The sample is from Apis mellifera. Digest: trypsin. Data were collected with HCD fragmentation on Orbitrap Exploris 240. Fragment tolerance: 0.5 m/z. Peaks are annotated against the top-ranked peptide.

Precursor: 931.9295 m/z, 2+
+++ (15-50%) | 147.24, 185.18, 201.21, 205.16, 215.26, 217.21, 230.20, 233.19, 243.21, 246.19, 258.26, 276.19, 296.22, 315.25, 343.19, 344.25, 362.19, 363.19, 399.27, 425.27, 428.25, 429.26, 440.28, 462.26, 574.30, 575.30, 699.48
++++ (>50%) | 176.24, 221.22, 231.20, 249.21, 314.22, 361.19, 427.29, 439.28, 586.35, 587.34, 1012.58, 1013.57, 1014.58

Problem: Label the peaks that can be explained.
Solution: 147.24 -> y1, 221.22 -> a2, 231.20 -> b2-H2O, 249.21 -> b2, 276.19 -> y2, 439.28 -> y3, 586.35 -> y4, 699.48 -> y5, 1012.58 -> y8

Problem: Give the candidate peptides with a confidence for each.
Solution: FTMNDLEPSEIFYEK, 0.99

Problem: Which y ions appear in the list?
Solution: y1, y2, y3, y4, y5 and y8.